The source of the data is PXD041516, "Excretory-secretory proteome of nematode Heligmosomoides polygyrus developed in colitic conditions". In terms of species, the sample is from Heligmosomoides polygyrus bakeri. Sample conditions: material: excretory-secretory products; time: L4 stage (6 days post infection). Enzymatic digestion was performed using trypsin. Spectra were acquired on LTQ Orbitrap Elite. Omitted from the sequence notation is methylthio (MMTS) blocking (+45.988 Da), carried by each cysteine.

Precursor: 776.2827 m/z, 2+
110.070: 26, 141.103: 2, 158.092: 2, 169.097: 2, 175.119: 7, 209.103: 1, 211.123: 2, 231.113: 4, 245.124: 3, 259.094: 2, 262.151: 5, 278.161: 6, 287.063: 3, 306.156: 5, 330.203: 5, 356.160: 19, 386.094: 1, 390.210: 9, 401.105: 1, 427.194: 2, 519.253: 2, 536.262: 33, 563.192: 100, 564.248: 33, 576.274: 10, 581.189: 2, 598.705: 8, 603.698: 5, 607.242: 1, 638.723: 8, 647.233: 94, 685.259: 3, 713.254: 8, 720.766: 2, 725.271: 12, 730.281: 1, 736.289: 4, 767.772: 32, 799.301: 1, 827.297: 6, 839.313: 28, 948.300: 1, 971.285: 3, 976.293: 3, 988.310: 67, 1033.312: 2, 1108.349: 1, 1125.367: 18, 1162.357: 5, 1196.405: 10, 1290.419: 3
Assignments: 175.119 [y1], 262.151 [y2], 390.210 [y3], 519.253 [y4], 576.274 [y5], 725.271 [y6], 839.313 [y7], 988.310 [y8], 1125.367 [y9], 563.192 [y9++], 1196.405 [y10], 598.705 [y10++], 647.233 [y11++], 720.766 [y12++], 356.160 [b3], 427.194 [b4], 713.254 [b6], 827.297 [b7], 976.293 [b8], 1033.312 [b9], 1162.357 [b10], 1290.419 [b11], 158.092 [y1-NH3], 245.124 [y2-NH3], 971.285 [y8-NH3], 1108.349 [y9-NH3], 638.723 [y11-NH3++], 231.113 [a2], 685.259 [a6], 799.301 [a7], 948.300 [a8], 767.772 [precursor-NH3++], 141.103 [PA-CO internal], 169.097 [PA internal], 209.103 [AH internal], 287.063 [HC internal], 306.156 [PAH internal], 401.105 [HCN internal], 110.070 [imm H]
Possible peptides:
  (-17.03)-QFPAHCNCGEQSR - very high
PTMs: cyclisation to pyroglutamate on the N-terminus; Chemical formula: C61H90N20O20S4; Calculated monoisotopic mass: 1550.5523 Da; Mass error: -0.9 ppm; Intensity explained: 84%; Organism: Heligmosomoides polygyrus; Order not shown by the fragments: none